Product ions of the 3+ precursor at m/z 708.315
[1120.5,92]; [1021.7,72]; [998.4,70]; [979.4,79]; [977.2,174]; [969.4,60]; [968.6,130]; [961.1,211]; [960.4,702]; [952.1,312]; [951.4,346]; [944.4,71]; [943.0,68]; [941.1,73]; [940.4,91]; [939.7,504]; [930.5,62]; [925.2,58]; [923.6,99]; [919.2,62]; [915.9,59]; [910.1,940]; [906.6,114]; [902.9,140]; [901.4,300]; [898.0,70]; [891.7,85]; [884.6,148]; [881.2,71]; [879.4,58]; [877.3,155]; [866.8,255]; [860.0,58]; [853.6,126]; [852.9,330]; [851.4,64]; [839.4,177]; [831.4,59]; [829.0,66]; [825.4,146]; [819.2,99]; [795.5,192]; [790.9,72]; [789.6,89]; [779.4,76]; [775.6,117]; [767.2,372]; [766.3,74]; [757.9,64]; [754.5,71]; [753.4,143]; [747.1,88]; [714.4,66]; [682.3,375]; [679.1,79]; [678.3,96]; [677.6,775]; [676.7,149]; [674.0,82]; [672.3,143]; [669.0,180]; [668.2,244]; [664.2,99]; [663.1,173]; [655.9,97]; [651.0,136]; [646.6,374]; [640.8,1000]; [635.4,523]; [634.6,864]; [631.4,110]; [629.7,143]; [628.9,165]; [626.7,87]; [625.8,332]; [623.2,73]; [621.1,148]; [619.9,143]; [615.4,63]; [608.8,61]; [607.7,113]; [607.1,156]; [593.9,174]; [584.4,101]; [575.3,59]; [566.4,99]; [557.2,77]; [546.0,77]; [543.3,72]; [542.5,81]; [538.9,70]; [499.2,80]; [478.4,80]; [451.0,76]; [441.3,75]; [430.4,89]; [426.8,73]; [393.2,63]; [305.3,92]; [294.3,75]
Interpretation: GLAEGDHGFHVHQFGDNTQG
Reliability: 99%
Modifications: none
Formula: C91H127N29O31
Theoretical neutral mass: 2121.9253 Da
Species: Sus scrofa
Observed mass: 2121.923 Da
Labelled peaks: 305.3: y3, 790.9: y14^2, 877.3: y16^2, 977.2: y18^2, 884.6: b9, 1120.5: b11, 767.2: b14^2, 795.5: b15^2, 852.9: b16^2, 910.1: b17^2, 960.4: b18^2, 640.8: b18^3

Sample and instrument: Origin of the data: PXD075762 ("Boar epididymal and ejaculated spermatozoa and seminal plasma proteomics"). Sample from Sus scrofa domesticus. Experimental condition: strain: Pietrain; material: ejaculated spermatozoa; health: mature fertile; fraction: gel band 17; extract: SDS extraction, SDS-PAGE in-gel tryptic digest. Proteins were cut into peptides with trypsin. The spectra come from LTQ Orbitrap Velos, and fragmentation was by CID. Fragment m/z values are accurate only to about 0.5.